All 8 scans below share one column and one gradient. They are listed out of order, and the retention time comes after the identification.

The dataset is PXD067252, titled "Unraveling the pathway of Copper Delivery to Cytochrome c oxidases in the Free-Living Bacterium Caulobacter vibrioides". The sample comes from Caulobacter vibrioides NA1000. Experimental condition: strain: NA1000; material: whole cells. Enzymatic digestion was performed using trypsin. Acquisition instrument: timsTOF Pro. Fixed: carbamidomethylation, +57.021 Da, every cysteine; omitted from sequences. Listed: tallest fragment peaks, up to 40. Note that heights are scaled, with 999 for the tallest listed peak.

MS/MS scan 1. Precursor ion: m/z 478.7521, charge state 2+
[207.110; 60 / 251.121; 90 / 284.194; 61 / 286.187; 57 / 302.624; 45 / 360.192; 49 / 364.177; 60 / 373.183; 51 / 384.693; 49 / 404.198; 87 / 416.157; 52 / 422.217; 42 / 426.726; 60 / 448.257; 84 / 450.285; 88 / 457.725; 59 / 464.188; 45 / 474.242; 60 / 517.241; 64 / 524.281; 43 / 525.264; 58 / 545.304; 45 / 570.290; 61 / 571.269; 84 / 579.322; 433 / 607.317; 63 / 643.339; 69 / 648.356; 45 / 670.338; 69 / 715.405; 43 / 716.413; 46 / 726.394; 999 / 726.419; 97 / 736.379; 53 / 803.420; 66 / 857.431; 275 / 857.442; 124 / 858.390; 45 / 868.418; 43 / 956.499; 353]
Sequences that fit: {"VMFEFKR": "very likely"}
Interpreted peaks: 450.285 [y3], 579.322 [y4], 726.394 [y5], 857.431 [y6], 286.187 [y2-NH3], 956.499 [parent]
tR = 29.4 min

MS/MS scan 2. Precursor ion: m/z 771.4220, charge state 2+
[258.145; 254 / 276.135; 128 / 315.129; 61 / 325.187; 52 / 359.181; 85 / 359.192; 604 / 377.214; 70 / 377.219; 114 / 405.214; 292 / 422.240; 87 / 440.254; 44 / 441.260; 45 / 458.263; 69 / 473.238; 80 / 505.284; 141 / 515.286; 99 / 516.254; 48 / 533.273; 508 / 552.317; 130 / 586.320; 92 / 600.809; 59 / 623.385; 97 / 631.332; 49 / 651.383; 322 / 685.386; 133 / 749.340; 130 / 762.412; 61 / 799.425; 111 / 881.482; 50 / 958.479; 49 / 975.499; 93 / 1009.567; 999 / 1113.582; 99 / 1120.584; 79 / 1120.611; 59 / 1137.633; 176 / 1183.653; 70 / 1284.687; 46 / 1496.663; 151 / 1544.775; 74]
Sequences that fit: {"SGLFQPLNVAGVPDK": "near certain"}
Interpreted peaks: 359.192 [y3], 458.263 [y4], 515.286 [y5], 586.320 [y6], 685.386 [y7], 799.425 [y8], 1009.567 [y10], 505.284 [y10++], 1137.633 [y11], 1284.687 [y12], 258.145 [b3], 405.214 [b4], 533.273 [b5], 1183.653 [b12], 440.254 [y4-H2O], 1120.611 [y11-NH3], 516.254 [b5-NH3], 377.219 [a4], 762.412 [parent-H2O++], 276.135 [internal-FQ], 325.187 [internal-PLN], 552.317 [internal-PLNVAG]
tR = 40.4 min

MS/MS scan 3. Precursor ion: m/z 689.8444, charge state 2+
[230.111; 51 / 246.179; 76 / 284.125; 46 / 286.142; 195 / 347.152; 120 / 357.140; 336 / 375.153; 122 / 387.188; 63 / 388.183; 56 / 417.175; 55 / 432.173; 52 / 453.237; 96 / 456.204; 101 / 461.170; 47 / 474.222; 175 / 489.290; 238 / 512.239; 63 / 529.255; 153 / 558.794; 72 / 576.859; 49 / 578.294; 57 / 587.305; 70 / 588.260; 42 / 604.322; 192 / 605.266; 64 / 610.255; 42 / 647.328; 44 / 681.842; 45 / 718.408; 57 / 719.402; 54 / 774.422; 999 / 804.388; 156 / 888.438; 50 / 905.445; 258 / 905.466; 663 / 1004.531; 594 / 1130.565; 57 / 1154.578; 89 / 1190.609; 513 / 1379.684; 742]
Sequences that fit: {"STGEVMGLDWKR": "near certain"}
Interpreted peaks: 489.290 [y3], 604.322 [y4], 774.422 [y6], 905.466 [y7], 453.237 [y7++], 1004.531 [y8], 1190.609 [y10], 375.153 [b4], 474.222 [b5], 605.266 [b6], 587.305 [y4-NH3], 888.438 [y7-NH3], 357.140 [b4-H2O], 456.204 [b5-H2O], 286.142 [internal-GEV], 387.188 [internal-TGEV]
tR = 32.3 min

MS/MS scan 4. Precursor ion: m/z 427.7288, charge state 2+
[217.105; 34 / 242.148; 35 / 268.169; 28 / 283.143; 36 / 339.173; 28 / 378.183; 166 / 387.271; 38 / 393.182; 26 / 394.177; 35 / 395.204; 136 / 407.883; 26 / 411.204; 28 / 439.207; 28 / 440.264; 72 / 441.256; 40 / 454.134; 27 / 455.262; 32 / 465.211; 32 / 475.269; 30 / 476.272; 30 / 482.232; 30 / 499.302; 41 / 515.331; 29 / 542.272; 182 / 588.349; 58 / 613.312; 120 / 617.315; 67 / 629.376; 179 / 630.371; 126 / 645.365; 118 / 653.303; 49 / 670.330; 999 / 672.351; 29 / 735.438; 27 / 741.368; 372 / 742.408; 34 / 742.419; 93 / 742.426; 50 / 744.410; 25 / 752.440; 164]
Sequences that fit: {"LAGAFYGR": "near certain"}
Interpreted peaks: 395.204 [y3], 542.272 [y4], 613.312 [y5], 670.330 [y6], 741.368 [y7], 242.148 [b3], 653.303 [y6-NH3]
tR = 25.4 min

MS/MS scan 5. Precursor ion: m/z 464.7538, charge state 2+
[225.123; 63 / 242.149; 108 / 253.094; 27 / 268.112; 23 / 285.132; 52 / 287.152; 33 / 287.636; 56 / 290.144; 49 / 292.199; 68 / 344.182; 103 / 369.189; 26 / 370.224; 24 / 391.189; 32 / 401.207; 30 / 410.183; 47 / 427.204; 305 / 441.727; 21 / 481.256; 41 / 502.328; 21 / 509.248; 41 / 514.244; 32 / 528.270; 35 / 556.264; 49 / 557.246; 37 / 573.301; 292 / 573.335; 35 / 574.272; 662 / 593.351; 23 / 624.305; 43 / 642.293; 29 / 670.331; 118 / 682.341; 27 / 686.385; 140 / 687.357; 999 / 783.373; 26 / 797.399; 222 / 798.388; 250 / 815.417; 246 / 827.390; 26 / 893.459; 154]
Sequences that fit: {"LQLFHDR": "near certain"}
Interpreted peaks: 290.144 [y2], 427.204 [y3], 574.272 [y4], 287.636 [y4++], 687.357 [y5], 344.182 [y5++], 815.417 [y6], 242.149 [b2], 556.264 [y4-H2O], 557.246 [y4-NH3], 670.331 [y5-NH3], 797.399 [y6-H2O], 798.388 [y6-NH3], 225.123 [b2-NH3], 253.094 [internal-HD], 285.132 [internal-FH]
tR = 26.3 min

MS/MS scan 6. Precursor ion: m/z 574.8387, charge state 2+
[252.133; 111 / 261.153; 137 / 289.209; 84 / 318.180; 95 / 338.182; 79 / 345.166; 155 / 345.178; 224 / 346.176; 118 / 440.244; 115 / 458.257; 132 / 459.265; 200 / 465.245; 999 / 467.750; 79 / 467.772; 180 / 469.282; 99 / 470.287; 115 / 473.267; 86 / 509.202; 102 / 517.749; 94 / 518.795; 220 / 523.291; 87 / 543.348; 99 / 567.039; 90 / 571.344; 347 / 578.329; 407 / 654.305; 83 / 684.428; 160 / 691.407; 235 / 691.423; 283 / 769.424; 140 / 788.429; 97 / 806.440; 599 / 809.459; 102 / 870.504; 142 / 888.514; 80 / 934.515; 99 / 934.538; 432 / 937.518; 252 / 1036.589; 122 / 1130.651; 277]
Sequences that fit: {"LTKDLIGFNK": "near certain"}
Interpreted peaks: 261.153 [y2], 465.245 [y4], 578.329 [y5], 691.407 [y6], 806.440 [y7], 934.538 [y8], 467.772 [y8++], 458.257 [b4], 571.344 [b5], 684.428 [b6], 888.514 [b8], 788.429 [y7-H2O], 459.265 [y8-NH3++], 440.244 [b4-H2O], 870.504 [b8-H2O], 543.348 [a5], 318.180 [internal-IGF], 345.178 [internal-TKD]
tR = 29.5 min

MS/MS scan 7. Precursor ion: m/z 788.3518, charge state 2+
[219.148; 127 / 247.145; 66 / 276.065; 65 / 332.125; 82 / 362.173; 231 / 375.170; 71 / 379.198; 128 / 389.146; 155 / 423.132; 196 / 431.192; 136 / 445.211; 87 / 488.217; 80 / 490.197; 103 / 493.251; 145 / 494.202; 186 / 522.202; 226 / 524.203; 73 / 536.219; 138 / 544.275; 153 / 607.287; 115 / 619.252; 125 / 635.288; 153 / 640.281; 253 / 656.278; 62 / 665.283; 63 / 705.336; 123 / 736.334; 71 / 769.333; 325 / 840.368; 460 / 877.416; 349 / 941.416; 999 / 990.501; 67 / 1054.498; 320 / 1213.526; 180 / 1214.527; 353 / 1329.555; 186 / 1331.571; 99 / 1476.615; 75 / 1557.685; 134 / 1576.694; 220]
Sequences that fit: {"VFDCLTAEM(ox)NGFR": "very likely", "VFDCLTAEMNGYR": "long shot"}
The evidence is split between these peptides.
Interpreted peaks (best match): 493.251 [y4], 640.281 [y5], 769.333 [y6], 840.368 [y7], 941.416 [y8], 1054.498 [y9], 1214.527 [y10], 1329.555 [y11], 665.283 [y11++], 1476.615 [y12], 247.145 [b2], 362.173 [b3], 522.202 [b4], 635.288 [b5], 736.334 [b6], 705.336 [y6-CH4SO], 877.416 [y8-CH4SO], 990.501 [y9-CH4SO], 656.278 [y11-H2O++], 219.148 [a2], 607.287 [a5], 276.065 [internal-DC], 375.170 [internal-CLT], 423.132 [internal-FDC], 490.197 [internal-DCLT], 536.219 [internal-FDCL]
tR = 35.4 min

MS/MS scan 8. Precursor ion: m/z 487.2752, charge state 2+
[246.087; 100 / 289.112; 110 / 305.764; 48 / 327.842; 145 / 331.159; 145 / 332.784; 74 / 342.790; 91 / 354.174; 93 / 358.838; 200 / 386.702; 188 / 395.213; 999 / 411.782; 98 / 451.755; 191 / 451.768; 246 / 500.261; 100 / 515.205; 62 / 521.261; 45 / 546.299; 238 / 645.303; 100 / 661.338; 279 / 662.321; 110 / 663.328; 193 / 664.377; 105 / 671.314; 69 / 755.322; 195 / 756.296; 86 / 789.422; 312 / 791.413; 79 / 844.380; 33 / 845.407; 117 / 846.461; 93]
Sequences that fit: {"ALKDQDRK": "near certain"}
Interpreted peaks: 546.299 [y4], 789.422 [y6], 395.213 [y6++], 451.755 [y7++], 386.702 [y6-NH3++]
tR = 4.4 min